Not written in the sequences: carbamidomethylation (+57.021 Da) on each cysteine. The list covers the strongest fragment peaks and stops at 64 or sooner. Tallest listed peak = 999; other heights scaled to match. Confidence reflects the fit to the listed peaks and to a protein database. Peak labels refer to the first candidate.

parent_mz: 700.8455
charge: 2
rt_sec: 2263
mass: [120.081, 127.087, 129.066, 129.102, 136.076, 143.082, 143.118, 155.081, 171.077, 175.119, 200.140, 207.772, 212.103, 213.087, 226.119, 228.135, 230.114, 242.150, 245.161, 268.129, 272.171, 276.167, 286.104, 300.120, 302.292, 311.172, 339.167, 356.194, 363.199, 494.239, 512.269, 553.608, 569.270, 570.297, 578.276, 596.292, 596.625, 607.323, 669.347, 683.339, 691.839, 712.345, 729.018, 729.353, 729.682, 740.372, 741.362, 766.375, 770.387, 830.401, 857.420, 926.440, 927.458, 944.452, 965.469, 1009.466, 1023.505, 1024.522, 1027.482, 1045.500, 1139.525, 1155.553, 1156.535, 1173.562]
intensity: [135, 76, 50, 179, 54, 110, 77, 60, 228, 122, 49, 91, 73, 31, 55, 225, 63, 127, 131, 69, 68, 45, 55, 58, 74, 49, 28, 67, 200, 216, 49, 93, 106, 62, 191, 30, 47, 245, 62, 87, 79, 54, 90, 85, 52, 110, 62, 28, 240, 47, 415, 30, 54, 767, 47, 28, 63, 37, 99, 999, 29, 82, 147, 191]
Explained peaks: 136.076 [imm. Y], 175.119 [y1], 200.140 [a3], 212.103 [int. QT-18], 228.135 [b3], 230.114 [int. QT], 242.150 [int. LQ], 276.167 [y2], 339.167 [b4-17], 356.194 [b4], 363.199 [y3], 494.239 [y4], 578.276 [y10-18(2+)], 607.323 [y5], 691.839 [precursor-18(2+)], 770.387 [y6], 857.420 [y7], 926.440 [y8-18], 944.452 [y8], 1027.482 [y9-18], 1045.500 [y9], 1155.553 [y10-18], 1156.535 [y10-17], 1173.562 [y10]
Interpretation: GGLQTSSYLMSTR (0.99)
Formula: C58H97N17O21S
Matched intensity: 62%
Cleavages seen: 10 of 12
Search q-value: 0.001
From protein: Neurofilament light polypeptide (NEFL, P07196)
Protein's organism: Homo sapiens
Neutral mass: 1399.676 Da
Residues the ladder does not order: G1-L3

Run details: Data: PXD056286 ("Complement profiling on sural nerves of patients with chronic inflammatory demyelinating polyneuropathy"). The material is from Homo sapiens. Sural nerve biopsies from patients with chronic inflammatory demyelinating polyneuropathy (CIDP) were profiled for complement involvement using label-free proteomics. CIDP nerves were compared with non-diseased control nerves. Proteins were digested with trypsin. The fragmentation method was HCD, and the measurements were made on Q Exactive HF.